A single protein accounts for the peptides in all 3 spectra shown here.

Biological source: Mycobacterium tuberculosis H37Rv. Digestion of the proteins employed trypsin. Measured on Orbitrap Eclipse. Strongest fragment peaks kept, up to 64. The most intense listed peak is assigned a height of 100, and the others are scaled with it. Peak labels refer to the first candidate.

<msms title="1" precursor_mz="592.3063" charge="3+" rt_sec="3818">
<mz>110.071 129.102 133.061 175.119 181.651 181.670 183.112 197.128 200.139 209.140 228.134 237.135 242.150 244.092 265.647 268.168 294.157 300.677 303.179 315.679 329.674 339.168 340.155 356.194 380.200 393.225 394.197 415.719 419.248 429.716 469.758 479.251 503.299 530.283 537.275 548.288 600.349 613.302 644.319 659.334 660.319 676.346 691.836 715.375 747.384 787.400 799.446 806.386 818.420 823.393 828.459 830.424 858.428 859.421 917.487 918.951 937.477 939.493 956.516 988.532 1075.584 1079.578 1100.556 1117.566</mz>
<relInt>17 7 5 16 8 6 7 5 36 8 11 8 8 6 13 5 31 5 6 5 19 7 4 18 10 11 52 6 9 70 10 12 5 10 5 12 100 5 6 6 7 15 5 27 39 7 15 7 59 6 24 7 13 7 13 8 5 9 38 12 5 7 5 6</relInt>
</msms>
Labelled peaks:
Imm-H	110.07
y1	175.12
a2	209.14
b2	237.14
int AVA	242.15
b5²⁺	265.65
b3	294.16
b7²⁺	329.67
b4	393.23
b8²⁺	394.20
y3	419.25
b9²⁺	429.72
b10²⁺	479.25
b5	530.28
y4	548.29
y5	676.35
y6	747.38
y7	818.42
a9	830.42
b9	858.43
y8	917.49
b10-H2O	939.49
y9	988.53
y10-NH3	1100.56
y10	1117.57
Best hit: HVGVHGAEAVAAQEMLR (confidence 0.99)
Probable second peptide in the scan: LGGGAPTLAEAAR/2 at m/z 592.33, with b3 228.13, b5 356.19, y8 828.46, y10 956.52

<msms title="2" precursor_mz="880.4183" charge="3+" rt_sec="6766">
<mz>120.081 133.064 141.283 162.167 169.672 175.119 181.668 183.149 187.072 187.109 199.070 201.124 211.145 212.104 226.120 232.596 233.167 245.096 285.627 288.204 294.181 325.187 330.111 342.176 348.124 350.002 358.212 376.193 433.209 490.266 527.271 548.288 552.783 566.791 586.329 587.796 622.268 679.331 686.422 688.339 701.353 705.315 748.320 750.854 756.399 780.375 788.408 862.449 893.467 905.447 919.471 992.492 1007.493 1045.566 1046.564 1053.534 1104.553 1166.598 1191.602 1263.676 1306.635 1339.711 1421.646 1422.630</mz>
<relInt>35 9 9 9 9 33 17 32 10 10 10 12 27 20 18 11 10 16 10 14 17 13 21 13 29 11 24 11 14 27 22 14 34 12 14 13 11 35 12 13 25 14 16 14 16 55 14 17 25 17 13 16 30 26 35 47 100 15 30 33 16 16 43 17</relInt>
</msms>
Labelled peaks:
Imm-F	120.08
y1	175.12
y2	288.20
int PNL	325.19
b3-H2O	330.11
b3	348.12
int PLF	358.21
y4	548.29
y9²⁺	552.78
int PLFID	586.33
y5	679.33
int PLFIDD	701.35
b7	748.32
y6	780.38
y7	893.47
y8	1007.49
y9	1104.55
y10	1191.60
y11	1306.64
y12	1421.65
Best hit: MSEISEAPLFIDDSPNLTMMEIR (confidence 0.99)

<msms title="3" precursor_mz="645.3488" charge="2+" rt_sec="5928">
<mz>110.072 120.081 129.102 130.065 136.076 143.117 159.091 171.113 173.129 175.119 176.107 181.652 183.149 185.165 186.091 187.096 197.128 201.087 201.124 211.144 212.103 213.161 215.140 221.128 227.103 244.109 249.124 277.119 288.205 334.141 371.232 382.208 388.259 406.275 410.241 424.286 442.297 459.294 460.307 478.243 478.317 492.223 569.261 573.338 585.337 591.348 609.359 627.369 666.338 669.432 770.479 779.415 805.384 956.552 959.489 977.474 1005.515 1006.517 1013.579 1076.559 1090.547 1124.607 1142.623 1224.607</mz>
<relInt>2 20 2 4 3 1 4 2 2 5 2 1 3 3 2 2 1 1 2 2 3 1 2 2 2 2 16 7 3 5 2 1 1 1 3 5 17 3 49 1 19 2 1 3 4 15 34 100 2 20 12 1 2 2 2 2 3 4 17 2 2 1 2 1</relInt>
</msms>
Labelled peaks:
Imm-F	120.08
y1-H2O	129.10
Imm-W	159.09
a2	249.12
b2	277.12
b3	334.14
y3-NH3	371.23
y3	388.26
int PLAQ	410.24
y4	459.29
y6	669.43
y7	770.48
y8	956.55
y9	1013.58
y10-H2O	1124.61
y10	1142.62
Best hit: FEGWTPLAQLK (confidence 0.99)

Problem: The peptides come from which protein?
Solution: Replicative DNA helicase DnaB (dnaB, P9WMR3).

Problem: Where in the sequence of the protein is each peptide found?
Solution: MSEISEAPLFIDDSPNLTMMEIR (296-318), FEGWTPLAQLK (477-487), HVGVHGAEAVAAQEMLR (692-708).

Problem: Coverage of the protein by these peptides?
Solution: 51/874 residues (6%).